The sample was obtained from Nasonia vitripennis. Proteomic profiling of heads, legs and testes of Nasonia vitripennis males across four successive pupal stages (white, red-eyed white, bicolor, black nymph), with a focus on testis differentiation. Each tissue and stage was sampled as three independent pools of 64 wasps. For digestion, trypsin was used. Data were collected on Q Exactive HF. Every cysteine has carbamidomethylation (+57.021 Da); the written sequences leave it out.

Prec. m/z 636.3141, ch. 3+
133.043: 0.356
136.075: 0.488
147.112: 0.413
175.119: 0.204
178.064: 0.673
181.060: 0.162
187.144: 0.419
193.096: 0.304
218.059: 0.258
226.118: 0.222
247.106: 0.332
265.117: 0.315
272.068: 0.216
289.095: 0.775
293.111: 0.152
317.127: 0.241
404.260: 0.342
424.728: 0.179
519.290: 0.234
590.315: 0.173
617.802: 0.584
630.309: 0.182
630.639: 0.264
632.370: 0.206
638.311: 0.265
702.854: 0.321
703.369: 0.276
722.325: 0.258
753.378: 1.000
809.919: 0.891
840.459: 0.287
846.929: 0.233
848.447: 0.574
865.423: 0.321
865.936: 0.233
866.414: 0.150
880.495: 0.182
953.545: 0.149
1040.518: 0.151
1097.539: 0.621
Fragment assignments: 133.043 is a1 | 175.119 is y1 | 272.068 is b2-NH3 | 289.095 is b2 | 404.260 is y3 | 519.290 is y4 | 617.802 is y10++ | 630.309 is parent-H2O+++ | 630.639 is parent-NH3+++ | 632.370 is y5 | 702.854 is y12++ | 753.378 is y13++ | 809.919 is y14++ | 880.495 is y7 | 1040.518 is y8 | 1097.539 is y9
Possible peptides:
  CQITGLHGCTFIDKTR (0.99)
Molecular formula: C80H131N25O25S2 | Theoretical neutral mass: 1905.9189 Da | Precursor error: +0.8 ppm | Intensity explained: 48% | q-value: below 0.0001 | Observed mass: 1905.920 Da | Order not shown by the fragments: C1-Q2, G5-L6, T10-F11, K14-T15
Probably co-isolated: GCVLHISNLEK (2+, m/z 635.33): 147.112 is y1 | 218.059 is b2 | 317.127 is b3 | 590.315 is y5 | 840.459 is y7 | 953.545 is y8